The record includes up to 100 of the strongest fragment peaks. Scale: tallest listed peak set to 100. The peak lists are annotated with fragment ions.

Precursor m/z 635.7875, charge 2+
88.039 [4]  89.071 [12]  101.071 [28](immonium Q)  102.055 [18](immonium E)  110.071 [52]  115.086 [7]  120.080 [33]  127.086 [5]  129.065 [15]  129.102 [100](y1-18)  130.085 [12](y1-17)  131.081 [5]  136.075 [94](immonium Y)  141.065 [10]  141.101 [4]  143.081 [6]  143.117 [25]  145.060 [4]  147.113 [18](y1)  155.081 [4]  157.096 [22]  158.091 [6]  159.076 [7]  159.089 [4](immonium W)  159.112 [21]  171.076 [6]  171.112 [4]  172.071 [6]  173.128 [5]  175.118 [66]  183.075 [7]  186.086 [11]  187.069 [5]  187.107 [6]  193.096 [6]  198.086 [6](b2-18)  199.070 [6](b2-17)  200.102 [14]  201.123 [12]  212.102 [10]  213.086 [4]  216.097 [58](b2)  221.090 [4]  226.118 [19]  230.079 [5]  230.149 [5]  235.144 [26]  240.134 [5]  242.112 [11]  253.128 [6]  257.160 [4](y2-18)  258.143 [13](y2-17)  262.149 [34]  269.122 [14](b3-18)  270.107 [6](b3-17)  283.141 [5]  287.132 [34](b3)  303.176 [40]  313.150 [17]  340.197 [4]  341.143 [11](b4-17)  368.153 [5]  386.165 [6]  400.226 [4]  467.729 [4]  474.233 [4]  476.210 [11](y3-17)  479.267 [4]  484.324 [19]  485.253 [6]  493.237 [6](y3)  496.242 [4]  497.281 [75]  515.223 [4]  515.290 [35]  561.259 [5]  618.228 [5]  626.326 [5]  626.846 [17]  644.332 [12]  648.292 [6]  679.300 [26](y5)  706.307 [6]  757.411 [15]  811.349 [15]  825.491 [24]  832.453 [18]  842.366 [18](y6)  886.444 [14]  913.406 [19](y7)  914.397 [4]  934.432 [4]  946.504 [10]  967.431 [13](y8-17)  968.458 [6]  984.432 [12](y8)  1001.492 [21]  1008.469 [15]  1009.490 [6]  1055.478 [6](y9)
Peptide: TNAAAYGEW(+31.99)QK 90%
Theoretical neutral mass: 1269.5626 Da
Explained intensity: 36%
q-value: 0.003
Taxon: Phaeodactylum tricornutum
Precursor neutral mass: 1269.560 Da

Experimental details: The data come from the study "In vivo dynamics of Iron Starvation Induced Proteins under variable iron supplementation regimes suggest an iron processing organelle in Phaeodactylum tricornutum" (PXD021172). Species of origin: Phaeodactylum tricornutum. Cleaved with trypsin. Instrument for these spectra: Q Exactive Plus.